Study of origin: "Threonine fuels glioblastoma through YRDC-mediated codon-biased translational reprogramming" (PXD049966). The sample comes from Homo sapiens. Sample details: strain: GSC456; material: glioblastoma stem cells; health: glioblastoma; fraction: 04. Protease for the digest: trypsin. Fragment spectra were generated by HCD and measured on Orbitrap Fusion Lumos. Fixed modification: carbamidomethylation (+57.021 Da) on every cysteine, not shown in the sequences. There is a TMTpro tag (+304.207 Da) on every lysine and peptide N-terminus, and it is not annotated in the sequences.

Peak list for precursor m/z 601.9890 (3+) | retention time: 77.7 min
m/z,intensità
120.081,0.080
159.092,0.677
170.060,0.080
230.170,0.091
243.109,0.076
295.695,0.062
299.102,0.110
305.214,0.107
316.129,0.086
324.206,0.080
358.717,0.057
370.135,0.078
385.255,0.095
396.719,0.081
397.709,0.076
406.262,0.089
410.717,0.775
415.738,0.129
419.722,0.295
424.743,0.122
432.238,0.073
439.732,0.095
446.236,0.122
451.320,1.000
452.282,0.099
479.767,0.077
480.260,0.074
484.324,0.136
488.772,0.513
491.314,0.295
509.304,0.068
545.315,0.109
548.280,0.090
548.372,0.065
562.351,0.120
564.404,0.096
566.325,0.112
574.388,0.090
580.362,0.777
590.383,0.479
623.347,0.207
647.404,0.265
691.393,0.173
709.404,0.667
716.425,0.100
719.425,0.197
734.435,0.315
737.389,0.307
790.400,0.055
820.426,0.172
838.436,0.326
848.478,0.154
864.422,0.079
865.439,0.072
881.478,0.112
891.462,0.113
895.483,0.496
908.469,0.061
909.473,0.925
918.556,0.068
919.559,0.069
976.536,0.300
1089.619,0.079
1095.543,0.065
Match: FGGGNTAWEEK (confidence 0.99)
Modifications: only the fixed ones
Elemental formula: C69[13C]14H124N16[15N]4O24
Monoisotopic mass: 1802.9448 Da
Matched intensity: 52%
Bonds covered: 10 of 10
From protein: Protein disulfide isomerase CRELD2 (CRELD2, Q6UXH1)
Location: 53-63
Taxon: Homo sapiens
Peptide ends: one end was not made by the enzyme
Order not shown by the fragments: none
Matched peaks: y(1) 451.320, y(2) 580.362, y(3) 709.404, y(4) 895.483, b(1) 452.282, b(2) 509.304, b(3) 566.325, b(4) 623.347, b(5) 737.389, b(6) 838.436, b(7) 909.473, b(8) 1095.543, y(2)-18 562.351, y(3)-18 691.393, y(4)-17^2+ 439.732, b(6)-18 820.426, b(7)-18 891.462, a(7) 881.478, int WE 316.129, imm(F) 120.081, imm(W) 159.092, cleaved tag 305.214